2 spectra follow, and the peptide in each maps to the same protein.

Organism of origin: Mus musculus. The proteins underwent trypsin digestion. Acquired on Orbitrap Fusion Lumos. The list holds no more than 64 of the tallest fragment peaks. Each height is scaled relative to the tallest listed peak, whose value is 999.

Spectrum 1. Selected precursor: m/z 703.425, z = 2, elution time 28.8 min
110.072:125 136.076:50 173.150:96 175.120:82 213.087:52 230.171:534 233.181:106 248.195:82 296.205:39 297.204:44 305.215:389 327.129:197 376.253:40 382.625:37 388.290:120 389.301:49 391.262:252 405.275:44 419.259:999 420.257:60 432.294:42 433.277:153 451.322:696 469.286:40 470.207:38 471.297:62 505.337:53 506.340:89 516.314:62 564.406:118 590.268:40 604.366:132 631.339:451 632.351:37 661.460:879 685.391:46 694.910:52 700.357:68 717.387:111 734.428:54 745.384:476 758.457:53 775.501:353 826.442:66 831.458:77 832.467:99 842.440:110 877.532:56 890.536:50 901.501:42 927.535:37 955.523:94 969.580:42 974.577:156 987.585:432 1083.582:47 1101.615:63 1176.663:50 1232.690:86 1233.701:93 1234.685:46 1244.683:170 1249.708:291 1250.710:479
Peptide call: [+304.2071]-NPDNPLK[+304.2071] (99%)
Fragment matches: b1 (419.259) | y3 (661.460) | y1 (451.322) | b4 (745.384) | b3 (631.339) | y6 (987.585) | intact tag (305.215) | y4 (775.501) | a1 (391.262) | int(PDN) (327.129) | y2 (564.406) | a4 (717.387) | b5 (842.440) | b6 (955.523) | b2 (516.314) | parent-NH3^2 (694.910) | int(PD) (213.087) | y5 (890.536) | y6-H2O (969.580)

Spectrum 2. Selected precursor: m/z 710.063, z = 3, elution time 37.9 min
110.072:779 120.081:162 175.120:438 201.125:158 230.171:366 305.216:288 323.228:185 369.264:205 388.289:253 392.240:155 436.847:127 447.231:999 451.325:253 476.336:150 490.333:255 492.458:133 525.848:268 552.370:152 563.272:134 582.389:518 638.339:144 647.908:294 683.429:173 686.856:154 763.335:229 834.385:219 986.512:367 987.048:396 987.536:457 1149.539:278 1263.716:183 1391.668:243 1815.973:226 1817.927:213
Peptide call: [+304.2071]-K[+304.2071]LEALMASNDSANR (99%)
Fragment matches: y4 (447.231) | b5^2 (582.389) | y1 (175.120) | b6^2 (647.908) | intact tag (305.216) | y11 (1149.539) | b4^2 (525.848) | b3^2 (490.333) | y13 (1391.668) | y7 (763.335) | b1^2 (369.264) | b7^2 (683.429)

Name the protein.
Dystonin (Dst, Q91ZU6).